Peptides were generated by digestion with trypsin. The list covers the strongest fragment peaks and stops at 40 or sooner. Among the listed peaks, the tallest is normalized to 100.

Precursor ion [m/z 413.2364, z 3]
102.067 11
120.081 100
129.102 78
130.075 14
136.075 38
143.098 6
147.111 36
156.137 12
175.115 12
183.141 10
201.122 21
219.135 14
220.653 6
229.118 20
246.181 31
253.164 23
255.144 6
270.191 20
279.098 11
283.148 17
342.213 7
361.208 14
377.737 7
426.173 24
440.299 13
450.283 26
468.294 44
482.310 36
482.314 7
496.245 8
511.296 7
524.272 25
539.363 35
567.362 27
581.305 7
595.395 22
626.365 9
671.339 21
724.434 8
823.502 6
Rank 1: IRPTVFYDVK
P(correct): 0.99
Formula: C59H92N14O15
Theoretical neutral mass: 1236.6867 Da
Error: +0.6 ppm
Matched intensity: 67%
Cleavages seen: 7 of 9
Measured neutral mass: 1236.687 Da
Termini: one end was not made by the enzyme
Residues whose order the peaks leave open: I1-R2, P3-T4
Peak annotations: 120.08 = imm(F), 129.10 = y1-H2O, 136.08 = imm(Y), 147.11 = y1, 201.12 = int TV, 246.18 = y2, 253.16 = b2-NH3, 270.19 = b2, 279.10 = int YD, 361.21 = y3, 440.30 = a4, 450.28 = b4-H2O, 468.29 = b4, 524.27 = y4, 539.36 = a5, 567.36 = b5, 671.34 = y5